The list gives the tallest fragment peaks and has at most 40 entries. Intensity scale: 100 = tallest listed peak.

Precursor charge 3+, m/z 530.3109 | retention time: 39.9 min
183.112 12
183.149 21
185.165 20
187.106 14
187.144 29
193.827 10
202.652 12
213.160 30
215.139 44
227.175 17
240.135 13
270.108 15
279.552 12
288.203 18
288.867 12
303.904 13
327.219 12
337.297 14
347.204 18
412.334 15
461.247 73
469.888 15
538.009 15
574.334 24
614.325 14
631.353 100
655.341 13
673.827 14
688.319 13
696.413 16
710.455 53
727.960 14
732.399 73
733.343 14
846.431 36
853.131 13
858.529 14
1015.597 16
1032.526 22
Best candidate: KVVIVGGGFTGLNTAR, very likely, 90%
Mods: none; Formula: C71H121N21O20; Monoisotopic mass: 1587.9097 Da; Intensity explained: 50%; Bond coverage: 7 of 15; Source protein: NADH:ubiquinone reductase (non-electrogenic) (ndh, Q8KFF8); Neutral mass: 1587.911 Da; Stretches of unproven order: K1-G7, T14-R16
Marked peaks:
183.112 12 unknown
183.149 21 unknown
185.165 20 internal VI-CO
187.106 14 unknown
187.144 29 unknown
193.827 10 unknown
202.652 12 unknown
213.160 30 internal VI
215.139 44 unknown
227.175 17 unknown
240.135 13 unknown
270.108 15 unknown
279.552 12 unknown
288.203 18 unknown
288.867 12 unknown
303.904 13 unknown
327.219 12 b7(2+)
337.297 14 unknown
347.204 18 y3
412.334 15 unknown
461.247 73 y4
469.888 15 unknown
538.009 15 unknown
574.334 24 y5
614.325 14 y6-NH3
631.353 100 y6
655.341 13 unknown
673.827 14 unknown
688.319 13 unknown
696.413 16 unknown
710.455 53 b8
727.960 14 unknown
732.399 73 y7
733.343 14 unknown
846.431 36 unknown
853.131 13 unknown
858.529 14 unknown
1015.597 16 b11
1032.526 22 y11-H2O

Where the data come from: The sample was sourced from Chlorobaculum tepidum TLS. Digestion was done with trypsin. The fragments were produced by HCD.